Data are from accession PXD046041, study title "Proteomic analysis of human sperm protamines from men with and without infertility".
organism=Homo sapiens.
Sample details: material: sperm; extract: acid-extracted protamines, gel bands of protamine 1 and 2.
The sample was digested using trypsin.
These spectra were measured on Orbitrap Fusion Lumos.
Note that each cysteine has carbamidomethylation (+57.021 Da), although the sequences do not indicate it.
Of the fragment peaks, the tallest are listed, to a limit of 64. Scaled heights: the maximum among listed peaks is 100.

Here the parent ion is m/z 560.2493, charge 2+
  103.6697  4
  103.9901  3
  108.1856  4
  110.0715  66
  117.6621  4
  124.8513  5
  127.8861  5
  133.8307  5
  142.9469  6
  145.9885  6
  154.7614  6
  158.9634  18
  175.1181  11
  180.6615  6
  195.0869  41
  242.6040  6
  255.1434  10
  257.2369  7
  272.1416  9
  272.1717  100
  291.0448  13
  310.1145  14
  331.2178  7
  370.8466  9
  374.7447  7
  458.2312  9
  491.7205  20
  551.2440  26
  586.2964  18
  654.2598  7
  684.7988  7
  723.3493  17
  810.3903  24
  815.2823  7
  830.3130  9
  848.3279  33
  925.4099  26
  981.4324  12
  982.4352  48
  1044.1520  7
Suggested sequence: HGN[+0.9840]SHQGEPR
Estimated probability: 0.99
Calculated mass: 1118.4853 Da | Explained intensity: 74% | From protein: Keratin, type I cytoskeletal 10 (KRT10, P13645)
Annotated peaks:
175.12 y1+
272.17 y2+
458.23 y4+
586.30 y5+
723.35 y6+
810.39 y7+
925.41 y8+
982.44 y9+
491.72 y9++
195.09 b2+
310.11 b3+
848.33 b8+
255.14 y2-NH3+
830.31 b8-H2O+
551.24 precursor-H2O++
110.07 Imm-H